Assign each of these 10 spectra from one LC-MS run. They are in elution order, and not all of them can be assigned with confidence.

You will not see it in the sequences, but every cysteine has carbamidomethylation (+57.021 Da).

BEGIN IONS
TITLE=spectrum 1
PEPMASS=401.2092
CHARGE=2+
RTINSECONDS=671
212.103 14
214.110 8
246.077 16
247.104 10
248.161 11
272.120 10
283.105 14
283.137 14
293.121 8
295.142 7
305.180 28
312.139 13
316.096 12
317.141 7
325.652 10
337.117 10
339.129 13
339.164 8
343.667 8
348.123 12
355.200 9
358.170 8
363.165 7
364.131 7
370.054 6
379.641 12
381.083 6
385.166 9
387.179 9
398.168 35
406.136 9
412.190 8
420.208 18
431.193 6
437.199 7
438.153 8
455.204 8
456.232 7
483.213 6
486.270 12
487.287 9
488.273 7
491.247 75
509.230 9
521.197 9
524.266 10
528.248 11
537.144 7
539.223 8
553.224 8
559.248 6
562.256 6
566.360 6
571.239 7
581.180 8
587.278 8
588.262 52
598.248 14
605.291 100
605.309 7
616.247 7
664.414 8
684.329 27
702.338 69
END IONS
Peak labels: 248.161 [y2], 305.180 [y3], 420.208 [y4], 491.247 [y5], 605.291 [y6], 702.338 [y7], 587.278 [y6-18], 588.262 [y6-17], 684.329 [y7-18], 212.103 [int. PN], 283.137 [int. PNA], 398.168 [int. PNAD]
Shortlist:
#1 VPNADGTK - confident
PTMs: none
Chemical formula: C33H56N10O13

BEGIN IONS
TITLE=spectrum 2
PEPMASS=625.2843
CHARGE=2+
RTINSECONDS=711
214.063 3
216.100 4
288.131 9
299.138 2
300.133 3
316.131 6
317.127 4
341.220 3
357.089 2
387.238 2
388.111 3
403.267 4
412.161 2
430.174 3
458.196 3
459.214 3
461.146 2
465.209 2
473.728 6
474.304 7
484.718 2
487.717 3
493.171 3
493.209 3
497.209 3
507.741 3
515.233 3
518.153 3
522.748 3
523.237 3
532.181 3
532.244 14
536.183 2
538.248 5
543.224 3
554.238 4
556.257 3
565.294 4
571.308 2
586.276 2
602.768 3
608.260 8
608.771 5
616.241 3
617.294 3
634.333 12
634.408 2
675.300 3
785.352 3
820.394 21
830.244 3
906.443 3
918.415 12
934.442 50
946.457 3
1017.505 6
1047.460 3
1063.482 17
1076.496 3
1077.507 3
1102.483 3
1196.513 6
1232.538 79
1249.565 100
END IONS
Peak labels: 403.267 [y3], 474.304 [y4], 634.333 [y5], 820.394 [y7], 934.442 [y8], 1063.482 [y9], 532.244 [y9^2], 316.131 [b2], 430.174 [b3], 616.241 [b5], 459.214 [y8-17^2], 523.237 [y9-18^2], 412.161 [b3-18], 543.224 [b9-18^2], 288.131 [a2], 1249.565 [prec], 461.146 [int. NGEC]
Shortlist:
#1 WENGECAQKK - confident
PTMs: only the fixed ones
Chemical formula: C52H80N16O18S

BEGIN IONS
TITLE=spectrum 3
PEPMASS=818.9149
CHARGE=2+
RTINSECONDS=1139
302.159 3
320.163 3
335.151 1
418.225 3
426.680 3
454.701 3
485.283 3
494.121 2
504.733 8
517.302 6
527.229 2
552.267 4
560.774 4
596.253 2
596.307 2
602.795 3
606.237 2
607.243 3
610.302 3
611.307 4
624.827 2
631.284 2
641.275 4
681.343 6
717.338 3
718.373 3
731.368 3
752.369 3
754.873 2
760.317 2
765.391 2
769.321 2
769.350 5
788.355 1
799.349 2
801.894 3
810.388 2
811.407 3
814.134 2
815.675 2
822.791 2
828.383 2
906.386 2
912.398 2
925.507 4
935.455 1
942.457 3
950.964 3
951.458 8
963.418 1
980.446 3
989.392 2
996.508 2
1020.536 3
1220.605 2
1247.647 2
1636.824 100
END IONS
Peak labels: 418.225 [y4], 517.302 [y5], 925.507 [y9], 1247.647 [y12], 681.343 [y14^2], 527.229 [b5], 641.275 [b6], 769.350 [b8], 906.386 [b9], 560.774 [b11^2], 610.302 [b12^2], 717.338 [b14^2], 810.388 [prec-17^2]
Shortlist:
#1 FQGGHNAGHTLVVDGK - confident
PTMs: none
Chemical formula: C71H109N23O22

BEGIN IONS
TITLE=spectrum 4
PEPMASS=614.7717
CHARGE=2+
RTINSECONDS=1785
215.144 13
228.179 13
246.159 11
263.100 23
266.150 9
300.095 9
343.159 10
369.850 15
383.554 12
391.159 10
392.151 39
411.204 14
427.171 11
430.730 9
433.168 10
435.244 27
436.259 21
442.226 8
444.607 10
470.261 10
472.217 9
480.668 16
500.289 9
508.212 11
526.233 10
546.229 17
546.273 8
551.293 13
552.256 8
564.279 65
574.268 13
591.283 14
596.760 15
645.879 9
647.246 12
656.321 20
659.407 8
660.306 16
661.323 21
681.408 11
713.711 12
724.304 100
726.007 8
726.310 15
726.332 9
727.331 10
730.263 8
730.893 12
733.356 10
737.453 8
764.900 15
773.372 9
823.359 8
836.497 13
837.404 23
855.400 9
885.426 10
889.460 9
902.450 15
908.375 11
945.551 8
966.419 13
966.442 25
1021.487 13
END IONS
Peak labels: 435.244 [y3], 564.279 [y4], 724.304 [y5], 837.404 [y6], 966.442 [y7], 263.100 [b2], 392.151 [b3], 546.273 [y4-18], 647.246 [b5-18]
Shortlist:
#1 FDEICEIM[Oxidation]R - confident
PTMs: oxidation on M8
Chemical formula: C51H81N13O18S2

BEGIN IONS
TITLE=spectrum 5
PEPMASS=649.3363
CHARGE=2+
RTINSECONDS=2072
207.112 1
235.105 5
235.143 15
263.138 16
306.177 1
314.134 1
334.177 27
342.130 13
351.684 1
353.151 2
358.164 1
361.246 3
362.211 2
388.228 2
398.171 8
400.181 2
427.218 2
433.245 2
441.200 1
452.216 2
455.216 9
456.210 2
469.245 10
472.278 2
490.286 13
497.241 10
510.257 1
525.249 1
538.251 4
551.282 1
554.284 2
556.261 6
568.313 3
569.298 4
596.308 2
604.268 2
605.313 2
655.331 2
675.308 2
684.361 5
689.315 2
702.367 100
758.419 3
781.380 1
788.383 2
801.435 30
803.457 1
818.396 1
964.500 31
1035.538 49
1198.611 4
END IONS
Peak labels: 361.246 [y3], 490.286 [y4], 605.313 [y5], 702.367 [y6], 351.684 [y6^2], 801.435 [y7], 964.500 [y8], 1035.538 [y9], 1198.611 [y10], 263.138 [b2], 334.177 [b3], 497.241 [b4], 596.308 [b5], 472.278 [y4-18], 684.361 [y6-18], 235.143 [a2], 306.177 [a3], 469.245 [a4], 568.313 [a5], 342.130 [int. PDE], 358.164 [int. DEL], 398.171 [int. YAY], 441.200 [int. VPDE], 455.216 [int. PDEL], 556.261 [int. PDELT]
Shortlist:
#1 VYAYVPDELTK - confident
PTMs: none
Chemical formula: C61H92N12O19

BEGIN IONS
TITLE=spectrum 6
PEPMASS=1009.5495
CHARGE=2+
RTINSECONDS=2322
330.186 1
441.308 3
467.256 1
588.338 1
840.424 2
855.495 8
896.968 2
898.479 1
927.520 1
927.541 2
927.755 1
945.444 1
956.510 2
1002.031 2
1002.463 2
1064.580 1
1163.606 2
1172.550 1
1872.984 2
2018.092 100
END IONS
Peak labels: 588.338 [y5], 855.495 [y8], 441.308 [b4], 1163.606 [b11], 2018.092 [prec]
Shortlist:
#1 ILLTNDDGIHAPGLQALEK - possible

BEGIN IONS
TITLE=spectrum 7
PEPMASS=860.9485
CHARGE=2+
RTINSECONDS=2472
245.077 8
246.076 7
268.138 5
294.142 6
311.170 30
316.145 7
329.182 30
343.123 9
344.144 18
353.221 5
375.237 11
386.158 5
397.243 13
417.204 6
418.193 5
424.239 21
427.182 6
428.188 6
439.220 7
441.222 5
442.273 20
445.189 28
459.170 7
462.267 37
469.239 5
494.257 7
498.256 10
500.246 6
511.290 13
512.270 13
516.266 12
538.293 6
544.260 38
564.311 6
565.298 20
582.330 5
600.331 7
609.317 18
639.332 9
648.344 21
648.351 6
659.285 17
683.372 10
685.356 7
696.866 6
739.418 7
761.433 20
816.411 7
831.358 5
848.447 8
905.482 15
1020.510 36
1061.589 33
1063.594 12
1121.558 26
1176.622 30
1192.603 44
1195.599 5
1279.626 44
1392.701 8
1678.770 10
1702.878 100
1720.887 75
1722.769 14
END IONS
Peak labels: 375.237 [y3], 462.267 [y4], 648.344 [y5], 761.433 [y6], 848.447 [y7], 905.482 [y8], 1020.510 [y9], 1121.558 [y10], 1192.603 [y11], 1279.626 [y12], 1392.701 [y13], 696.866 [y13^2], 329.182 [b3], 442.273 [b4], 600.331 [b6], 816.411 [b8], 311.170 [b3-18], 511.290 [b5-18], 512.270 [b5-17], 582.330 [b6-18], 683.372 [b7-18], 1720.887 [prec]
Shortlist:
#1 QTVLSATDGSLWSSLR - confident
PTMs: none
Chemical formula: C74H121N21O26
Probably co-isolated: SLDEVDPELLAVYEK [z=2] - 439.220 [y3], 445.189 [b4], 544.260 [b5], 659.285 [b6], 1061.589 [y9]

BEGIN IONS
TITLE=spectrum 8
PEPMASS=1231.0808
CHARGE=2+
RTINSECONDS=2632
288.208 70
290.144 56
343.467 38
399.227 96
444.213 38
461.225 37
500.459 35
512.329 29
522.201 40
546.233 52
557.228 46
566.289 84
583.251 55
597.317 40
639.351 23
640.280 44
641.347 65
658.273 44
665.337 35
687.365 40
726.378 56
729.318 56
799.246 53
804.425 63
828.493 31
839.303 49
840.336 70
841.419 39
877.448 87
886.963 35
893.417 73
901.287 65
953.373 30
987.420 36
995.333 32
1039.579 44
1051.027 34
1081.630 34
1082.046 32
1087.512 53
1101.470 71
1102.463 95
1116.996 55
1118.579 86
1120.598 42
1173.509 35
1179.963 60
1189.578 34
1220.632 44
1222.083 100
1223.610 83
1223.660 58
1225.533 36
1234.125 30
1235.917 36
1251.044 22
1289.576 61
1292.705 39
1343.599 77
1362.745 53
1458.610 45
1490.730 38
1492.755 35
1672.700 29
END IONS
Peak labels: 288.208 [y2], 566.289 [y4], 1118.579 [y9], 1490.730 [y13], 557.228 [b4], 658.273 [b5], 729.318 [b6], 1343.599 [b12], 1458.610 [b13], 840.336 [b7-18], 1222.083 [prec-18^2]
Shortlist:
#1 TYYETAELEAATDPNLIYDLR - probable
PTMs: none
Chemical formula: C110H165N25O39

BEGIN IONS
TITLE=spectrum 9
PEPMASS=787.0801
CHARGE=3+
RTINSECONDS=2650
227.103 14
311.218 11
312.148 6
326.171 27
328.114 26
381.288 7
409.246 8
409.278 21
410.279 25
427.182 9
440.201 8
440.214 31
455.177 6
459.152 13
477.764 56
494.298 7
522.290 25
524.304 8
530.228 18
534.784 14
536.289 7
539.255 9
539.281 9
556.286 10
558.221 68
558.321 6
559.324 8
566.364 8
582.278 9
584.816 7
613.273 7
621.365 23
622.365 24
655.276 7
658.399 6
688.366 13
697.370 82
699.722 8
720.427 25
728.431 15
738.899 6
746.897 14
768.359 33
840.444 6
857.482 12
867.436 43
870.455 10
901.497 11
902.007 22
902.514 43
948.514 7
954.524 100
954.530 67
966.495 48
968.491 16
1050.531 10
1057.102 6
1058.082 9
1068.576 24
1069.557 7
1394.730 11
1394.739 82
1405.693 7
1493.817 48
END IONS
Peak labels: 558.321 [y5], 728.431 [y7], 857.482 [y8], 954.524 [y9], 477.764 [y9^2], 1068.576 [y10], 534.784 [y10^2], 697.370 [y13^2], 746.897 [y14^2], 901.497 [y17^2], 459.152 [b4], 558.221 [b5], 655.276 [b6], 768.359 [b7], 867.436 [b8], 966.495 [b9], 1405.693 [b13], 840.444 [y8-17], 688.366 [y13-18^2], 530.228 [a5], 227.103 [int. PE], 326.171 [int. VPE], 328.114 [int. DPD], 409.278 [int. VPLV], 427.182 [int. DPDV], 440.214 [int. PEVN], 522.290 [int. PDVPL], 902.007 [y17^2 isotope], 902.514 [y17^2 2nd isotope]
Shortlist:
#1 MDPDVPLVVPEVNPEAVNSLPK - possible
#2 MDPDVPLVVPEVNPEAVNSIPK - possible
Mass alone cannot separate the I and L versions.

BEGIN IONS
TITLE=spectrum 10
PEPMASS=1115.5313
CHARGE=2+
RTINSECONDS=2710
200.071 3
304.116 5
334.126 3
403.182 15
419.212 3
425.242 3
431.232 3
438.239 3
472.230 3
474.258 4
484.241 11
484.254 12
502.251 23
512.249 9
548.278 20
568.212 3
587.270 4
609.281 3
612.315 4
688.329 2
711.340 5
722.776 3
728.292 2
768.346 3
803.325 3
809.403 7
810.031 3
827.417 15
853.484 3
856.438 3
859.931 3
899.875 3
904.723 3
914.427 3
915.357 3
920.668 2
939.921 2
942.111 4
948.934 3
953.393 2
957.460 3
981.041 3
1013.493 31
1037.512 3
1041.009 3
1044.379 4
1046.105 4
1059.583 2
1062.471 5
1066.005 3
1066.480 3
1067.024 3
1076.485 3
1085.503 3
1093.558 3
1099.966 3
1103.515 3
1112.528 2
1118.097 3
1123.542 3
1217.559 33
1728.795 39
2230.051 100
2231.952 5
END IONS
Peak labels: 548.278 [y4], 1217.559 [y9], 609.281 [y9^2], 1728.795 [y13], 914.427 [y14^2], 1066.005 [y17^2], 403.182 [b4], 502.251 [b5], 827.417 [b8], 1013.493 [b9], 484.241 [b5-18], 809.403 [b8-18], 474.258 [a5], 2230.051 [prec], 304.116 [int. STD], 425.242 [int. VPDI], 512.249 [int. PDIW]
Shortlist:
#1 VSTDVPDIWPEWEQPEFR - probable
PTMs: none
Chemical formula: C103H144N24O32

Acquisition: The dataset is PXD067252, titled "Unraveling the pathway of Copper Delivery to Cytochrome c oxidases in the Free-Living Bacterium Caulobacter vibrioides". The biological source of the sample is Caulobacter vibrioides NA1000. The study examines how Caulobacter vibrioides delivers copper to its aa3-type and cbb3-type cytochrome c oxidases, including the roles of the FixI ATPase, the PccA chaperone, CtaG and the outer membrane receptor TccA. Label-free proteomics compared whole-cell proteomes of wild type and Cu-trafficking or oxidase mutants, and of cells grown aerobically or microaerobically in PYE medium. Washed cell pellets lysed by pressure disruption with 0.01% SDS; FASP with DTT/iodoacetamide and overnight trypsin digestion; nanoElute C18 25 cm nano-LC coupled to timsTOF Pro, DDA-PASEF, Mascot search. Sample conditions: strain: NA1000; material: whole cells. Enzyme used for proteolysis: trypsin. Data acquired on timsTOF Pro.